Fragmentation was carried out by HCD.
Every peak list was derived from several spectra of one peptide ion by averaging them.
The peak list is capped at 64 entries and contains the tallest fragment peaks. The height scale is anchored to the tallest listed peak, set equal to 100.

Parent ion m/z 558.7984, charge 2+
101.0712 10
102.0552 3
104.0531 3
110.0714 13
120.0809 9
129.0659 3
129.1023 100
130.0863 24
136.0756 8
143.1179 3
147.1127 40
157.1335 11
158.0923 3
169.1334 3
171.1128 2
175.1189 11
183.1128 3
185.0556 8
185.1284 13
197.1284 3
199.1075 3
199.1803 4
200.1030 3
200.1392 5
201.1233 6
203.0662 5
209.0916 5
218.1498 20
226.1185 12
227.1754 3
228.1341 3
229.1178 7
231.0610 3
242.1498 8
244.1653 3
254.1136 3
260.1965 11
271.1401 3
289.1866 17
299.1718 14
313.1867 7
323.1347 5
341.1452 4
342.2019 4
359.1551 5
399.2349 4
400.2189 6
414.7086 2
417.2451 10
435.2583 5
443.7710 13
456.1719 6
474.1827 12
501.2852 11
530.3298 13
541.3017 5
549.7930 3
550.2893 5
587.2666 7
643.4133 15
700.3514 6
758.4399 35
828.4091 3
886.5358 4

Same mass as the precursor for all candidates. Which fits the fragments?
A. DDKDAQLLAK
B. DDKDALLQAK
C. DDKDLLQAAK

The answer is DDKDLLQAAK, option C. Matched ions (b and y): 10 for A, 10 for B and 17 for C.

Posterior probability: 0.99
Labelled peaks:
147.1127  y1
218.1498  y2
289.1866  y3
417.2451  y4
530.3298  y5
643.4133  y6
758.4399  y7
886.5358  y8
443.7710  y8++
501.2852  y9++
231.0610  b2
359.1551  b3
474.1827  b4
587.2666  b5
700.3514  b6
828.4091  b7
414.7086  b7++
129.1023  y1-H2O
130.0863  y1-NH3
200.1392  y2-H2O
201.1233  y2-NH3
399.2349  y4-H2O
400.2189  y4-NH3
435.2583  y8-NH3++
341.1452  b3-H2O
456.1719  b4-H2O
203.0662  a2
549.7930  parent-H2O++
550.2893  parent-NH3++
199.1803  int LL-CO
200.1030  int QA
227.1754  int LL
229.1178  int DL
242.1498  int LQ
271.1401  int QAA
313.1867  int LQA
342.2019  int DLL
101.0712  Q immonium